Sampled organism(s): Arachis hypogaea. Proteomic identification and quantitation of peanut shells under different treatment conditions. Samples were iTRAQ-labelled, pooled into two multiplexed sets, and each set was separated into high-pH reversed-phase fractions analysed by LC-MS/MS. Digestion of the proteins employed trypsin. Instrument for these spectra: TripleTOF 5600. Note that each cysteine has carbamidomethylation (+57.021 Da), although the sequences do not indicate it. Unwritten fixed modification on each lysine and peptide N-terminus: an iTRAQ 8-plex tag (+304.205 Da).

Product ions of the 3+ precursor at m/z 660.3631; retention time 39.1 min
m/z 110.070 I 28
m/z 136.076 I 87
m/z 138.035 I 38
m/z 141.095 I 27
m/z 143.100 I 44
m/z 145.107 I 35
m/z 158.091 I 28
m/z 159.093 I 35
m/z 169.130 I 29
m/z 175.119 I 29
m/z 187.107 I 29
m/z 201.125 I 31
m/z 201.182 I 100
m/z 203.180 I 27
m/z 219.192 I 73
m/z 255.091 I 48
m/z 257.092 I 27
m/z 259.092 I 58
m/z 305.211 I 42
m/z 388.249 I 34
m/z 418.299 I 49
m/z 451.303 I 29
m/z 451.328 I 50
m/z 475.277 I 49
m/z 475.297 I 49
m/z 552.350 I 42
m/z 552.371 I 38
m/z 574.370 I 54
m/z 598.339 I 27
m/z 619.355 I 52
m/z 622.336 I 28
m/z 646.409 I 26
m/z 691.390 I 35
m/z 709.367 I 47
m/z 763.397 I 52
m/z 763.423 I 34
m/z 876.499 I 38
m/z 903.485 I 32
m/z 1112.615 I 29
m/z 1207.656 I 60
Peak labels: {"175.119": "y1 +R", "622.336": "y5", "709.367": "y6 +S", "418.299": "b1 +L", "158.091": "y1-NH3", "136.076": "immonium Y", "159.093": "immonium W", "305.211": "tag ion"}
Hits:
1) LGVPATQWISVYNAR	0.90
Elemental formula: C84[13C]7H143N24[15N]O24; Calculated monoisotopic mass: 1978.0943 Da; Intensity explained: 21%; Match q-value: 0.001; Observed mass: 1978.067 Da